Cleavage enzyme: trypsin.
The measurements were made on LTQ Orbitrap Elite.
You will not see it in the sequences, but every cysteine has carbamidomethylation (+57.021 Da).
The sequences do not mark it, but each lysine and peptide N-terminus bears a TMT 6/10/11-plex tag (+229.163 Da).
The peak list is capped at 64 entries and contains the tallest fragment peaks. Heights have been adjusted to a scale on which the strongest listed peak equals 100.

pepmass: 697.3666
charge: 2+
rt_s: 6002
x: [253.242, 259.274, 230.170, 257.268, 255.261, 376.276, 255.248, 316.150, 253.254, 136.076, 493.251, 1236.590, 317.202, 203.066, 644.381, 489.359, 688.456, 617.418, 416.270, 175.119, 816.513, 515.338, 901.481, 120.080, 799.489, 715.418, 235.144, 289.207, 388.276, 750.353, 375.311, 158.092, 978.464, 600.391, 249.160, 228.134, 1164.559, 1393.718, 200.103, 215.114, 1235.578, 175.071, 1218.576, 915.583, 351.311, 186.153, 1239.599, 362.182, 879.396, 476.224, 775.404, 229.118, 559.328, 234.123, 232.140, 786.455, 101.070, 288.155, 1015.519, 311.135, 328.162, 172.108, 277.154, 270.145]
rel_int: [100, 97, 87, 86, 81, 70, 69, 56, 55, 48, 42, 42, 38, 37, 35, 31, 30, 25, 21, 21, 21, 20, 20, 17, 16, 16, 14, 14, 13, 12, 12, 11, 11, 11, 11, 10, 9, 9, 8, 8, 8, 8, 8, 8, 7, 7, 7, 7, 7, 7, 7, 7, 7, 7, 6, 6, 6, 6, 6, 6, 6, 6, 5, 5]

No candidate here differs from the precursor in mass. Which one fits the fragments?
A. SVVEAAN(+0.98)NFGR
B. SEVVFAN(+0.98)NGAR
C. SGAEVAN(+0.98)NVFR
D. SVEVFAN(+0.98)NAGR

A.

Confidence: confident
What each peak is: tag ion (230.170), y4 (493.251), b1 (317.202), b4 (644.381), b2 (416.270), y1 (175.119), b3 (515.338), b7 (901.481), imm F (120.080), b5 (715.418), a1 (289.207), a2 (388.276), y7 (750.353), y1-17 (158.092), y9 (978.464), precursor (1393.718), y2-17 (215.114), y3-17 (362.182), y8 (879.396), y4-17 (476.224), y2 (232.140), b6 (786.455), b8 (1015.519)